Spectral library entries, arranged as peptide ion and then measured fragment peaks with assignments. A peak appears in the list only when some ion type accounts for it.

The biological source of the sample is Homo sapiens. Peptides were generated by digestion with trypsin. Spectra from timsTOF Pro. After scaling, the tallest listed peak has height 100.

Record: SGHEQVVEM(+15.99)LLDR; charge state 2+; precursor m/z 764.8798
Ion at 282.1237, int. 3 b3
Ion at 411.1621, int. 8 b4
Ion at 511.2292, int. 3 a5
Ion at 539.2202, int. 9 b5
Ion at 599.3503, int. 3 y5-CH4SO
Ion at 638.2972, int. 6 b6
Ion at 660.8468, int. 3 y11-CH4SO^2
Ion at 663.3431, int. 3 y5
Ion at 692.8477, int. 7 y11^2
Ion at 737.3605, int. 6 b7
Ion at 755.8727, int. 4 precursor-H2O^2
Ion at 792.4027, int. 8 y6
Ion at 891.4637, int. 12 y7
Ion at 926.5372, int. 3 y8-CH4SO
Ion at 990.5341, int. 6 y8
Ion at 1118.5854, int. 6 y9
Ion at 1183.6289, int. 2 y10-CH4SO
Ion at 1247.6261, int. 4 y10
Ion at 1528.7472, int. 100 precursor
Reliability: 99%

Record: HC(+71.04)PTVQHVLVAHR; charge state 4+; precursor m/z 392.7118
Ion at 284.1192, int. 17 a2
Ion at 312.1728, int. 8 y2
Ion at 366.1870, int. 7 y3-NH3
Ion at 383.2200, int. 49 y3
Ion at 416.2583, int. 13 y7^2
Ion at 437.7037, int. 9 b7^2
Ion at 449.2896, int. 8 int HVLV
Ion at 464.2657, int. 8 int VQHV
Ion at 465.2519, int. 6 b12^3
Ion at 482.2828, int. 42 y4
Ion at 487.2390, int. 10 b8^2
Ion at 578.3491, int. 7 y5-NH3
Ion at 595.3626, int. 41 y5
Ion at 694.4368, int. 100 y6
Ion at 720.3237, int. 7 b6-NH3
Ion at 737.3482, int. 32 b6
Ion at 831.4886, int. 12 y7
Reliability: 99%

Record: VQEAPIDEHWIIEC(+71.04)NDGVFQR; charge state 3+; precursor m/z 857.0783
Ion at 228.1358, int. 3 b2
Ion at 357.1774, int. 14 b3
Ion at 428.2173, int. 12 b4
Ion at 450.2501, int. 6 y3
Ion at 549.3058, int. 3 y4
Ion at 560.7463, int. 2 y9-H2O^2
Ion at 603.2876, int. 7 b10^2
Ion at 606.3405, int. 9 y5
Ion at 780.8853, int. 2 b13^2
Ion at 1009.4559, int. 7 y8
Ion at 1138.4960, int. 6 y9
Ion at 1235.5737, int. 2 y20^2
Ion at 1251.5747, int. 5 y10
Ion at 1669.8142, int. 9 y13-H2O
Ion at 1816.8292, int. 5 y14
Ion at 1931.8915, int. 4 y15
Ion at 2142.0024, int. 74 y17
Ion at 2195.9946, int. 2 y18-NH3
Ion at 2213.0454, int. 41 y18
Ion at 2324.0681, int. 10 y19-H2O
Ion at 2342.0859, int. 100 y19
Ion at 2470.1389, int. 8 y20
Reliability: 99%